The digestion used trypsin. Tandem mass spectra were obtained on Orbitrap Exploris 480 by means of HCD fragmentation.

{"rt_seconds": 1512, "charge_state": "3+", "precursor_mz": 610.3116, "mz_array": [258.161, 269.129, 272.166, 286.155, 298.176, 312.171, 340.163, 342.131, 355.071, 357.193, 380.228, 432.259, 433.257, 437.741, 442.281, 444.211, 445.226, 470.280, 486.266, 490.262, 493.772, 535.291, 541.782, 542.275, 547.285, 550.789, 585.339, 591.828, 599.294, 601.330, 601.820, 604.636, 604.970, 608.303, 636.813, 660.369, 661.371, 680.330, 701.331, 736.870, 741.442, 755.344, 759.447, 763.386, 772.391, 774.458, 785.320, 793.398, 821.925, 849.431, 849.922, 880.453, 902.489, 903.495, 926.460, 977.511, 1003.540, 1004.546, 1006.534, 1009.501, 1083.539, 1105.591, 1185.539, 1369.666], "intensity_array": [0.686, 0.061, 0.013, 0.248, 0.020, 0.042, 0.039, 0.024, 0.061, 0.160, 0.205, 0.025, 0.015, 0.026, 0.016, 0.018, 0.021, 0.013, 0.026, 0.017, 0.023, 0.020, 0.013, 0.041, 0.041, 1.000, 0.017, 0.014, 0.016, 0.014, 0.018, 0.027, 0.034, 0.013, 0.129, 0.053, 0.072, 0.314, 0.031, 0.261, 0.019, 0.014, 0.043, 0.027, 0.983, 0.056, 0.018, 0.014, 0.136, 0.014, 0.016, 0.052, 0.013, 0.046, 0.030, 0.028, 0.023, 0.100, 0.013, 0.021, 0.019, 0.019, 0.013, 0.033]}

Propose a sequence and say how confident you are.
WVALSGDPEDIRVTDR
Certainty: very high, 99%

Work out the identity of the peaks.
y4 = 490.262, y6 = 759.447, y6^2 = 380.228, y7^2 = 437.741, y9^2 = 550.789, y10^2 = 608.303, y11^2 = 636.813, y12^2 = 680.330, y13^2 = 736.870, y14^2 = 772.391, y15^2 = 821.925, b2 = 286.155, b3 = 357.193, b4 = 470.280, y6-18 = 741.442, y9-17 = 1083.539, y9-18^2 = 541.782, y9-17^2 = 542.275, y10-18^2 = 599.294, y14-18^2 = 763.386, a2 = 258.161, a4 = 442.281, p-17^3 = 604.636, int. DPE = 342.131, p-17^3 iso1 = 604.970

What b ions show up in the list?
b2, b3 and b4.

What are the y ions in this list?
y4, y6, y7, y9, y10, y11, y12, y13, y14 and y15.